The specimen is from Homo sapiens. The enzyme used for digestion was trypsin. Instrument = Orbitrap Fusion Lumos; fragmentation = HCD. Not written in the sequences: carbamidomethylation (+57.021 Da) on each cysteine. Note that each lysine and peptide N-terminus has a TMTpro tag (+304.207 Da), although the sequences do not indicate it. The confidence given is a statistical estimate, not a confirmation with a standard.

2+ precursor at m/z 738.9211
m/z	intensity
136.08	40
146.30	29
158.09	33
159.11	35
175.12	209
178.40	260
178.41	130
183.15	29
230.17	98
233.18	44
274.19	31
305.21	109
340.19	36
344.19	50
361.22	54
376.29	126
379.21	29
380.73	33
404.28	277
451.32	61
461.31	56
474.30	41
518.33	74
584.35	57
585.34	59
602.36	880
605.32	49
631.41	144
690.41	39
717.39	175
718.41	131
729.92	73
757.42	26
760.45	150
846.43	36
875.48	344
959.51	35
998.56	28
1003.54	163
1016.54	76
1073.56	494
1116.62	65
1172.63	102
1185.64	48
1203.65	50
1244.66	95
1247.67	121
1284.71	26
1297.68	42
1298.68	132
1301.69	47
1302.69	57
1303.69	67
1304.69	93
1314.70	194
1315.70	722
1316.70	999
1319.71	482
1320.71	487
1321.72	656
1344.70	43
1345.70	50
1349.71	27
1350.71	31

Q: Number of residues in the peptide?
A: 11 residues long.

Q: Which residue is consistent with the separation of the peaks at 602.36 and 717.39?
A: For a gap of 115.03, the match is aspartate (D), with residue mass 115.03.

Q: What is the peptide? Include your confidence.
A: {"VGGLEDQLSVR": "99%"}

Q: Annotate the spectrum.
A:
m/z 158.09: y1-NH3
m/z 175.12: y1
m/z 274.19: y2
m/z 305.21: intact tag
m/z 344.19: y3-NH3
m/z 361.22: y3
m/z 376.29: a1
m/z 404.28: b1
m/z 461.31: b2
m/z 474.30: y4
m/z 518.33: b3
m/z 584.35: y5-H2O
m/z 585.34: y5-NH3
m/z 602.36: y5
m/z 631.41: b4
m/z 717.39: y6
m/z 729.92: precursor-H2O²⁺
m/z 760.45: b5
m/z 846.43: y7
m/z 875.48: b6
m/z 959.51: y8
m/z 1003.54: b7
m/z 1016.54: y9
m/z 1073.56: y10
m/z 1116.62: b8
m/z 1185.64: b9-H2O
m/z 1203.65: b9
m/z 1284.71: b10-H2O

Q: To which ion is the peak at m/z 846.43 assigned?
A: m/z 846.43, ion y7, the last 7 residues (EDQLSVR), charge 1+.

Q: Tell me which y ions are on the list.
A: y1, y2, y3, y4, y5, y6, y7, y8, y9 and y10.